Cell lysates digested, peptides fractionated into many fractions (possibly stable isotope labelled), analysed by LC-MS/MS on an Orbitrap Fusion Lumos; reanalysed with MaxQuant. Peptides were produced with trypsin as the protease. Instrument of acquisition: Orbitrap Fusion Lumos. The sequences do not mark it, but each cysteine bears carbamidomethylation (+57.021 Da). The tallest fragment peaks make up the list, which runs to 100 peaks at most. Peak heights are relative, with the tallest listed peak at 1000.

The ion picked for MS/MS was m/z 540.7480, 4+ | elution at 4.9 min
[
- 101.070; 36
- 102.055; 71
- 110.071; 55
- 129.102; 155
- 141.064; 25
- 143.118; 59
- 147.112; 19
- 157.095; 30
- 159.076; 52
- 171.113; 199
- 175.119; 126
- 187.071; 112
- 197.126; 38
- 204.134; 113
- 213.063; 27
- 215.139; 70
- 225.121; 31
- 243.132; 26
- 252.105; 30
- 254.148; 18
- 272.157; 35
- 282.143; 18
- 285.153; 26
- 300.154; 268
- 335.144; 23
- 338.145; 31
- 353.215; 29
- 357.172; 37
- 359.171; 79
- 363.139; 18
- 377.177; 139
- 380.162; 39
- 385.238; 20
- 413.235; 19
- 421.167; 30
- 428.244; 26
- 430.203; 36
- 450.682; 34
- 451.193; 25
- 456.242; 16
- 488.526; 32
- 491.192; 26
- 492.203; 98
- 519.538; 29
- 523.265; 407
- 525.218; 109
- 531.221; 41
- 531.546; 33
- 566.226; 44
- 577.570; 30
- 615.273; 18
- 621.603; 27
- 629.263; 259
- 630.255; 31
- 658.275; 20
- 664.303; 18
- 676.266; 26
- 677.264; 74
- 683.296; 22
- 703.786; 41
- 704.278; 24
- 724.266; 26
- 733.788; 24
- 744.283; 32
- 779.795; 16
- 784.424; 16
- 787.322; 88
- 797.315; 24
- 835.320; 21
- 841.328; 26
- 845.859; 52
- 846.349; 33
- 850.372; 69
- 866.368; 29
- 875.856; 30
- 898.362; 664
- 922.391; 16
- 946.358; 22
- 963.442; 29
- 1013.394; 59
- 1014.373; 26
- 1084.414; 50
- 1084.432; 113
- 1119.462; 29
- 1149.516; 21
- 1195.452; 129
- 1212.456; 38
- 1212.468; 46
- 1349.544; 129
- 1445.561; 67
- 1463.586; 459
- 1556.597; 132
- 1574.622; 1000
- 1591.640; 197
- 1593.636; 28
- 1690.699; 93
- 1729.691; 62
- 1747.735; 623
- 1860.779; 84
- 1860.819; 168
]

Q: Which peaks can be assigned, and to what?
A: 101.07 [immonium Q], 102.06 [immonium E], 110.07 [immonium H], 129.10 [GV-28 internal], 143.12 [a2], 157.10 [GV internal], 159.08 [GE-28 internal], 171.11 [b2], 175.12 [y1], 187.07 [GE internal], 215.14 [EL-28 internal], 225.12 [EL-18 internal], 243.13 [EL internal], 272.16 [a3], 282.14 [b3-18], 285.15 [GVQ internal], 300.15 [b3], 359.17 [y3-18], 377.18 [y3], 413.24 [b4], 492.20 [y4], 531.22 [y15^3], 629.26 [y5], 703.79 [y13^2], 744.28 [y6], 787.32 [y15-18^2], 845.86 [y16^2], 898.36 [y8], 922.39 [y18-17^2], 1013.39 [y9], 1084.43 [y10], 1195.45 [y11-17], 1349.54 [y12], 1463.59 [y14], 1574.62 [y15-17], 1591.64 [y15], 1690.70 [y16], 1747.74 [y17], 1860.82 [y18]

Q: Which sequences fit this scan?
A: LGELGVQGGHQADGPDHDSDR [firm, 99%]

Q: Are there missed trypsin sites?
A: None were missed.